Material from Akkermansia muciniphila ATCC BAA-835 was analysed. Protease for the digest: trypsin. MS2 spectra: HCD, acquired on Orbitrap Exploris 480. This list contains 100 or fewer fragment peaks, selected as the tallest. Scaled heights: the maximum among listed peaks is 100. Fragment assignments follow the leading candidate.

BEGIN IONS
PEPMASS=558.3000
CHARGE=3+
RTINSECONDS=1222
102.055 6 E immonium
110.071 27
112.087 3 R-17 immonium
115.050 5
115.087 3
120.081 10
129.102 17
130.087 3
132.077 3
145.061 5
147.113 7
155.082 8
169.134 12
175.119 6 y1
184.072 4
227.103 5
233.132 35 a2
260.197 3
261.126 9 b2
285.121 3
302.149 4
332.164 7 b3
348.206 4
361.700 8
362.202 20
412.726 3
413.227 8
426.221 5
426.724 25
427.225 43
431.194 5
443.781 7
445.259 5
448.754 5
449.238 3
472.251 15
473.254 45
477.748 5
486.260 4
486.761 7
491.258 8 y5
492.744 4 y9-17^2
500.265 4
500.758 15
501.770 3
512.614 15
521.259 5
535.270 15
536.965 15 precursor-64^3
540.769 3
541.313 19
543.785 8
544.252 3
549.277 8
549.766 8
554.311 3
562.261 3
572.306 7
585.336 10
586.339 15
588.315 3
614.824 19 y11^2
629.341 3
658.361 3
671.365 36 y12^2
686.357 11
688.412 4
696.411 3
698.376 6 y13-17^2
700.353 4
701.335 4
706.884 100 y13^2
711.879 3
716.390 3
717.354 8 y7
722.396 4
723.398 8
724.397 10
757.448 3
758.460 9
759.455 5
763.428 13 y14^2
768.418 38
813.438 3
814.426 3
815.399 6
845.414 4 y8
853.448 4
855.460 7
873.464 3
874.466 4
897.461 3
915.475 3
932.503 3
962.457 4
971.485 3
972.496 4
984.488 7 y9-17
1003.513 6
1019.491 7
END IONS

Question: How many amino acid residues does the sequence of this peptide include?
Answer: The peptide is 15 residues long.

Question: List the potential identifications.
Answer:
1. M(+15.99)IALNIRQPESGTAR | confident

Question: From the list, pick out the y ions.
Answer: y1, y5, y7, y8, y11, y12, y13 and y14.

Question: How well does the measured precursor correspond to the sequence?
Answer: That is an error of +3.3 ppm, since the calculated m/z is 558.2982.

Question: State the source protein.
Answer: Carbamoyl phosphate synthase large chain (carB_2, A0A6N2T1A2), residues 675 to 689 (other genes whose proteins hold it: 1).

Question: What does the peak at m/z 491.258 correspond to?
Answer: The signal at m/z 491.258 is annotated y5: the last 5 residues (SGTAR), charge 1+.